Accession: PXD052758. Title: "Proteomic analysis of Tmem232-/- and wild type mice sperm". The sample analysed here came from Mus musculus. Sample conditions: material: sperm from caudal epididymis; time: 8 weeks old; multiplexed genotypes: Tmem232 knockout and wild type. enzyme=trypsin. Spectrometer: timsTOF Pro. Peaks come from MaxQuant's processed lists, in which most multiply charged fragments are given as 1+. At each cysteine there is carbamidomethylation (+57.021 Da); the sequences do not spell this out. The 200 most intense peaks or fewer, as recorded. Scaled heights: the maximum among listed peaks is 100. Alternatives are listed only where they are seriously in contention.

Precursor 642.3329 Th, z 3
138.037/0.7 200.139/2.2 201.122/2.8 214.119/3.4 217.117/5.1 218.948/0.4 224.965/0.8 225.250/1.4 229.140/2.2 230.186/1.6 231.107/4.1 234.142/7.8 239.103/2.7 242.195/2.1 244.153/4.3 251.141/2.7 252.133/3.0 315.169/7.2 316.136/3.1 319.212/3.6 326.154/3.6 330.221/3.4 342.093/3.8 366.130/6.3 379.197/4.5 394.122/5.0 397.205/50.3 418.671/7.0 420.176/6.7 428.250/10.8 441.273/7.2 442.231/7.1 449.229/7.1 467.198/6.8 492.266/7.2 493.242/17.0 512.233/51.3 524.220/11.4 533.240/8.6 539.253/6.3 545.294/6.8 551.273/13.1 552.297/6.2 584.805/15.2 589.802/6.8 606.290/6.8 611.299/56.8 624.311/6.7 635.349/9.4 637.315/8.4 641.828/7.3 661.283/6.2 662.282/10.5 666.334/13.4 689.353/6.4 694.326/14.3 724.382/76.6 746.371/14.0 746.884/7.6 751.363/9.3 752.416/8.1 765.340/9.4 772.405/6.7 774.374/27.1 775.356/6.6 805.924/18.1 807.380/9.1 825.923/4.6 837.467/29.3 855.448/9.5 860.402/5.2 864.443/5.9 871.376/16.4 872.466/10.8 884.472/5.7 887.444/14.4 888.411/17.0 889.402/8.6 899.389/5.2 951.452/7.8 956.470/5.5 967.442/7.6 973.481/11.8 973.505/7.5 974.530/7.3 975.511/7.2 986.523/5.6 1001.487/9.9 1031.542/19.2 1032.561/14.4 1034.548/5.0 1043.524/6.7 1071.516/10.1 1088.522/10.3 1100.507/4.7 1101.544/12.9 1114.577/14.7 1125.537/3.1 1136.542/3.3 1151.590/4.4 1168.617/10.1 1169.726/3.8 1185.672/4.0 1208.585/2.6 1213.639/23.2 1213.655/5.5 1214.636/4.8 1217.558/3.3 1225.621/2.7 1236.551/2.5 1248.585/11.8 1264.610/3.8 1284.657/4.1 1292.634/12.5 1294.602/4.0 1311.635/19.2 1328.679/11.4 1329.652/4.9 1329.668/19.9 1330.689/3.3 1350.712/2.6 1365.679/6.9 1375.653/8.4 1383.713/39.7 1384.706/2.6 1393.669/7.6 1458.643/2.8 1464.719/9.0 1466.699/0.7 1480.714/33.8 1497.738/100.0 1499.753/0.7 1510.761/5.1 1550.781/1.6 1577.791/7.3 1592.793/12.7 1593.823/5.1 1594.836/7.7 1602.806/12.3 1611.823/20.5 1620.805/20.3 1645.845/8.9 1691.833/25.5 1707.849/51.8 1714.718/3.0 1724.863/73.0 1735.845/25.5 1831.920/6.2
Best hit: SLNLNTNHGHILVDYSK, 99%
Chemical formula: C84H133N25O27
Share of listed intensity explained: 47%
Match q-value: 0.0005
Measured neutral mass: 1923.977 Da
Termini: one end was not made by the enzyme
Peak assignments: y13 at 1497.738, y6 at 724.382, y15 at 1724.863, y5 at 611.299, y15-NH3 at 1707.849, y4 at 512.233, y3 at 397.205, y12 at 1383.713, y13-NH3 at 1480.714, y7 at 837.467, b15 at 1691.833, y9 at 1031.542, y14²⁺ at 805.924, y10²⁺ at 584.805, y14-H2O at 1592.793, b4 at 428.250, b10 at 1088.522, b10-NH3 at 1071.516, y10 at 1168.617, y2 at 234.142, b9 at 951.452, y14-NH3+i at 1594.836, y8 at 974.530, b3 at 315.169, y12-H2O at 1365.679, internal NTNH at 467.198, internal DYS at 366.130, b14-H2O at 1510.761, y2-NH3 at 217.117, y14-NH3 at 1593.823, y3-H2O at 379.197, y10-NH3 at 1151.590, b2 at 201.122, y12+i at 1384.706